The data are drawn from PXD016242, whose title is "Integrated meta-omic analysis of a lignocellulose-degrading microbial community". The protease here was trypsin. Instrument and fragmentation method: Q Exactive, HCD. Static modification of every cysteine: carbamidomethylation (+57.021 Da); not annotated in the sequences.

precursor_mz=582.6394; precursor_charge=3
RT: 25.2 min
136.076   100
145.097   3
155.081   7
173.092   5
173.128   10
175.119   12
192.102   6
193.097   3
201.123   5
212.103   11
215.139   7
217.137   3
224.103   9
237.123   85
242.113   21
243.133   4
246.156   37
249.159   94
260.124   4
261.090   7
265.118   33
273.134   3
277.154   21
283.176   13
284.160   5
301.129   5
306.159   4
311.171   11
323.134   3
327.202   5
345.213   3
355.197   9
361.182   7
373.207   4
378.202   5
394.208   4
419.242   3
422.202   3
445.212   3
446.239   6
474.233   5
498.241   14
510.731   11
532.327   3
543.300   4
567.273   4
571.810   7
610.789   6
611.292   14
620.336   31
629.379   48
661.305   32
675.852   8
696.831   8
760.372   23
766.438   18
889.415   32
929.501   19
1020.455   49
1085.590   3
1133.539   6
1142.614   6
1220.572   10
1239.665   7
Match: TYLEPGGVYHPLIMR (near certain)
Molecular formula: C81H124N20O21S; Calculated mass: 1744.8971 Da; Share of listed intensity explained: 61%; Bonds covered: 12 of 14; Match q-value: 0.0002; From protein: Fe-S oxidoreductase (COPRO5265_1239, B5Y9U8); Location: 51-65
Explained peaks:
- Imm-Y, 136.076
- internal-YL-CO, 249.159
- a(2)+, 237.123
- y(5)+, 629.379
- b(2)+, 265.118
- y(11)++, 620.336
- internal-YL, 277.154
- y(7)+, 929.501
- y(6)+, 766.438
- internal-PGGVYH, 611.292
- y(1)+, 175.119
- internal-PGGV, 311.171
- internal-PGG, 212.103
- y(12)-H2O++, 675.852
- internal-PG, 155.081
- y(11)+, 1239.665
- internal-LE-CO, 215.139
- y(10)++, 571.810
- y(10)+, 1142.614
- internal-YH, 301.129
- b(3)+, 378.202
- internal-PGGVY, 474.233
- internal-LE, 243.133
- y(2)+, 306.159
- y(9)++, 543.300
- y(3)+, 419.242
- internal-YH-CO, 273.134
- y(9)+, 1085.590
- y(4)+, 532.327